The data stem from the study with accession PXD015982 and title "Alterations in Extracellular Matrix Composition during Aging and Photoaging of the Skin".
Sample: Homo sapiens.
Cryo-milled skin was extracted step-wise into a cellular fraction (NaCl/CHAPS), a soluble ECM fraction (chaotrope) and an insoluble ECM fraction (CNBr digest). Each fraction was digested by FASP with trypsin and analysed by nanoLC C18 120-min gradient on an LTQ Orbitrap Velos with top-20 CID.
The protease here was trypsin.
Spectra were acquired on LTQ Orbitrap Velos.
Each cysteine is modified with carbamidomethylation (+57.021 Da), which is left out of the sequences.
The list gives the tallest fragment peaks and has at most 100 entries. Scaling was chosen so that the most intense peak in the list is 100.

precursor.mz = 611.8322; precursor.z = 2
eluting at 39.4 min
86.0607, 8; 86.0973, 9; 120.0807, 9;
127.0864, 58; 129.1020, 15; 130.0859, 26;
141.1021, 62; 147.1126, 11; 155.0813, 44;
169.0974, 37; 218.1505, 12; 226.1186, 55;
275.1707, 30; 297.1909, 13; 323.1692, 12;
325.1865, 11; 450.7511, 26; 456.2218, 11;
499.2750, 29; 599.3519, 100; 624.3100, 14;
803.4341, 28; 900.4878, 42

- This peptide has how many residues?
  It has 14 residues.

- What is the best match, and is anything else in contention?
  PAGPPGFPGAVGAK
Estimated probability: 99%

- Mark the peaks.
  120.0807: F immonium, 127.0864: int. GP-CO, 129.1020: y(1)-H2O, 130.0859: y(1)-NH3, 141.1021: a(2), 147.1126: y(1), 155.0813: int. GP, 169.0974: b(2), 218.1505: y(2), 226.1186: b(3), 275.1707: y(3), 323.1692: b(4), 325.1865: int. PGAV, 450.7511: y(10)++, 456.2218: int. PGFPG, 499.2750: y(11)++, 599.3519: y(7), 624.3100: b(7), 803.4341: y(9), 900.4878: y(10)

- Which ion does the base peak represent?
  That peak, m/z 599.3519, is y(7): the last 7 residues (PGAVGAK), charge 1+.

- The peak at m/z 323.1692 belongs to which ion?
  Ion: b(4). m/z: 323.1692. Corresponds to the first 4 residues (PAGP), charge 1+.

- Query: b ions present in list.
  b2, b3, b4 and b7.